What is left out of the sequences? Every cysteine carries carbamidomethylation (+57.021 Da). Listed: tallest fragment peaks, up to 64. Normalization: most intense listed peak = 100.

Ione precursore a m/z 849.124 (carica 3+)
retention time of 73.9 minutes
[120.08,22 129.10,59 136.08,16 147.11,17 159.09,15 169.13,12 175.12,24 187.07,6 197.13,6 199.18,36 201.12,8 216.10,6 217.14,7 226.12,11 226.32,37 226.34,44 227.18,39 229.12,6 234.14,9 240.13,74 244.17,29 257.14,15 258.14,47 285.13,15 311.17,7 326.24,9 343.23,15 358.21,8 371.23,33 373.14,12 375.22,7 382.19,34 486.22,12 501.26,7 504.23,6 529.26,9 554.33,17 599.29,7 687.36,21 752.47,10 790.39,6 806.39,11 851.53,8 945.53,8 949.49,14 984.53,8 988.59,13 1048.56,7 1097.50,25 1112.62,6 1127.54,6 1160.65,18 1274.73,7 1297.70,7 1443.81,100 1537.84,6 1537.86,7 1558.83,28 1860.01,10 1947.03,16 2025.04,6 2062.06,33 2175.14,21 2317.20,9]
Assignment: GSLLIDSSTIDPSVSKELAKEVEK
Estimated confidence: probable, 90%
Chemical formula: C110H189N27O41
Neutral mass: 2544.350 Da
Peak annotations: 1443.81 = y13; 240.13 = b3-H2O; 129.10 = y1-H2O; 258.14 = b3; 371.23 = b4; 2062.06 = y19; 1558.83 = y14; 2175.14 = y20; 1160.65 = y10; 147.11 = y1; 1947.03 = y18; 343.23 = a4; 1860.01 = y17; 945.53 = y8; 375.22 = y3
Likely also present: IMHFPTWVDLKGEDSVPDTVHHVVVPVNPK/4 at m/z 848.94, with 244.17 = y2; 358.21 = y3; 382.19 = b3; 529.26 = b4; 554.33 = y5; 752.47 = y7; 851.53 = y8; 988.59 = y9; 1127.54 = b9; 2025.04 = y19

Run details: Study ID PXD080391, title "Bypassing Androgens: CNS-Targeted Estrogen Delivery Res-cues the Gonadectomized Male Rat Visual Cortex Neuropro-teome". The origin of the sample is Rattus norvegicus. The study asks how androgen deprivation by orchiectomy changes the visual cortex proteome of male Brown Norway rats. It also tests whether brain-targeted estradiol delivery from DHED prodrug eye drops reverses these changes. The discovery comparison is intact (naive) versus orchiectomized rats, n=5 each; a second set compares orchiectomized rats given DHED or vehicle eye drops for 21 days. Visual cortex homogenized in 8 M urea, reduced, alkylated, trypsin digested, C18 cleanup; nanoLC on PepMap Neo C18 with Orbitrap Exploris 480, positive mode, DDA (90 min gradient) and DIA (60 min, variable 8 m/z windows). Recorded for this sample: strain: Brown Norway; material: visual cortex; treatment: orchiectomy. Proteolysis was carried out with trypsin. The instrument used was Orbitrap Exploris 480.